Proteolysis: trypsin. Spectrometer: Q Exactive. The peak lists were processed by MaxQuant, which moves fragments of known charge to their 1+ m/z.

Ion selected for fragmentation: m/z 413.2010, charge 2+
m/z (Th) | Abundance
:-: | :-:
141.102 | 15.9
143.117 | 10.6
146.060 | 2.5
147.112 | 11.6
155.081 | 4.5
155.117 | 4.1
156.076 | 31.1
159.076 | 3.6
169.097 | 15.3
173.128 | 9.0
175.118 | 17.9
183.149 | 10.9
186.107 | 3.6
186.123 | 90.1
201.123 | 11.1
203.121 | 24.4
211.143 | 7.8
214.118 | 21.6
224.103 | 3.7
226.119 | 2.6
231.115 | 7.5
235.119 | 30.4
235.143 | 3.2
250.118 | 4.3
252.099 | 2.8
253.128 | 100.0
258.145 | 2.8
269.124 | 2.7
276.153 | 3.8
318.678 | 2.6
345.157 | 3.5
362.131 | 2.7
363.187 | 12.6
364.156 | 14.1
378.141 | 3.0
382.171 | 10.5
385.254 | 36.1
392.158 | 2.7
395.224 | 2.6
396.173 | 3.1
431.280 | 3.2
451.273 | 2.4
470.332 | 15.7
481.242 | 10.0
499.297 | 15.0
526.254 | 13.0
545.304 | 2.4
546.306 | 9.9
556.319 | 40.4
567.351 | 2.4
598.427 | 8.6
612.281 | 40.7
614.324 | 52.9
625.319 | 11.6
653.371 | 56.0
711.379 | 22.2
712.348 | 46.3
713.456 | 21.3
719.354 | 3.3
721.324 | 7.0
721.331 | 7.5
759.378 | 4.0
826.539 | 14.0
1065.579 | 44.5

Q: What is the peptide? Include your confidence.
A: NVMVEPH
Estimated probability: 98%

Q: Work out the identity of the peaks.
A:
156.08 y1
186.12 a2
214.12 b2
235.12 y2-H2O
253.13 y2
345.16 b3
364.16 y3-H2O
382.17 y3
481.24 y4
612.28 y5

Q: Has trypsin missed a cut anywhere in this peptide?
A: Count: 0.